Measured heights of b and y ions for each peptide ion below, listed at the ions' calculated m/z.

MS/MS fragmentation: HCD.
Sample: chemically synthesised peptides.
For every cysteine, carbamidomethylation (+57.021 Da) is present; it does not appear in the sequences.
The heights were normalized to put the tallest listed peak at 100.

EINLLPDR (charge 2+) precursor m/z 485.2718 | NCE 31
175.119 27.0% y1
243.134 9.0% b2
290.146 3.0% y2
357.177 13.0% b3
387.199 100.0% y3
470.261 4.0% b4
500.283 64.0% y4
613.367 26.0% y5
727.410 71.0% y6

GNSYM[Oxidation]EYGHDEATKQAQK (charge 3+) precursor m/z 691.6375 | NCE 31
147.113 33.0% y1
172.072 86.0% b2
259.104 44.0% b3
275.171 18.0% y2
346.208 30.0% y3
387.727 7.0% y7++
452.248 11.0% y8++
474.267 22.0% y4
578.291 35.0% y10++
602.362 24.0% y5
606.802 52.0% y11++
688.334 67.0% y12++
703.410 20.0% y6
752.855 88.0% y13++
774.447 22.0% y7
826.373 100.0% y14++
903.489 27.0% y8
907.904 56.0% y15++
951.420 54.0% y16++
1018.516 37.0% y9
1155.575 12.0% y10
1212.597 22.0% y11

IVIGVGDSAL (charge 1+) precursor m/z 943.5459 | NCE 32
132.102 3.0% y1
203.139 9.0% y2
213.160 100.0% b2
290.171 7.0% y3
326.244 14.0% b3
383.265 92.0% b4
405.198 2.0% y4
462.219 8.0% y5
482.334 12.0% b5
539.355 3.0% b6
561.288 11.0% y6
618.309 19.0% y7
654.382 3.0% b7
731.393 18.0% y8
741.414 3.0% b8
812.451 2.0% b9

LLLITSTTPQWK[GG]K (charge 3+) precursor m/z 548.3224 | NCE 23
147.113 3.0% y1
227.175 41.0% b2
340.259 11.0% b3
389.251 2.0% y2
400.724 31.0% y5++
451.248 3.0% y6++
453.344 3.0% b4
501.772 2.0% y7++
545.288 5.0% y8++
554.391 2.0% b5
575.330 5.0% y3
595.812 28.0% y9++
652.354 30.0% y10++
703.389 2.0% y4
708.896 100.0% y11++
742.471 1.0% b7
765.438 13.0% y12++
800.441 25.0% y5
843.519 1.0% b8
901.489 4.0% y6
1002.537 2.0% y7
1089.569 2.0% y8
1190.616 4.0% y9

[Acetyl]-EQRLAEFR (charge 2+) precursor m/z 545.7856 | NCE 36
175.119 38.0% y1
300.119 5.0% b2
322.187 100.0% y2
396.230 2.0% y6++
451.230 10.0% y3
456.220 14.0% b3
460.259 58.0% y7++
522.267 21.0% y4
569.304 5.0% b4
635.351 20.0% y5
640.341 10.0% b5
769.384 36.0% b6
916.452 3.0% b7

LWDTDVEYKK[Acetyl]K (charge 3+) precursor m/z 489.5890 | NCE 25
147.113 2.0% y1
300.171 13.0% b2
304.692 2.0% y4++
317.218 3.0% y2
418.747 8.0% y6++
445.313 1.0% y3
476.261 4.0% y7++
526.785 13.0% y8++
584.298 100.0% y9++
608.377 5.0% y4
631.272 2.0% b5
677.338 65.0% y10++
737.419 6.0% y5
836.488 3.0% y6
951.515 3.0% y7
1052.562 2.0% y8

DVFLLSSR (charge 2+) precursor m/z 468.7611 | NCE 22
175.119 2.0% y1
215.103 60.0% b2
262.151 7.0% y2
349.183 48.0% y3
361.713 62.0% y6++
362.171 53.0% b3
411.248 1.0% y7++
462.267 95.0% y4
475.255 23.0% b4
575.351 55.0% y5
588.339 6.0% b5
722.420 100.0% y6

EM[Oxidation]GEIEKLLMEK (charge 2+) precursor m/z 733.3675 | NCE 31
147.113 100.0% y1
276.155 57.0% y2
277.085 24.0% b2
407.196 68.0% y3
520.280 38.0% y4
633.364 42.0% y5
668.846 44.0% y11++
761.459 66.0% y6
890.502 87.0% y7
1003.586 81.0% y8
1189.650 99.0% y10

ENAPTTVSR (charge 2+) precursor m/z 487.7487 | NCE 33
175.119 7.0% y1
244.093 24.0% b2
262.151 12.0% y2
315.130 4.0% b3
330.687 33.0% y6++
361.219 11.0% y3
366.206 2.0% y7++
462.267 24.0% y4
563.315 36.0% y5
660.367 100.0% y6
731.405 23.0% y7
845.448 2.0% y8

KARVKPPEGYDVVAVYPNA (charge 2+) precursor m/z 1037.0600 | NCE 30
204.098 10.5% y2
301.151 94.2% y3
356.240 2.3% b3
455.309 3.5% b4
464.214 38.4% y4
583.404 20.9% b5
621.336 10.5% b11++
670.870 22.1% b12++
720.404 33.7% b13++
755.922 82.6% b14++
805.457 100.0% b15++
886.988 93.0% b16++
906.552 4.7% b8
935.515 5.8% b17++
992.536 3.5% b18++
1126.637 3.5% b10
1241.664 5.8% b11
1340.732 3.5% b12
1439.801 4.7% b13
1510.838 3.5% b14
1609.906 3.5% b15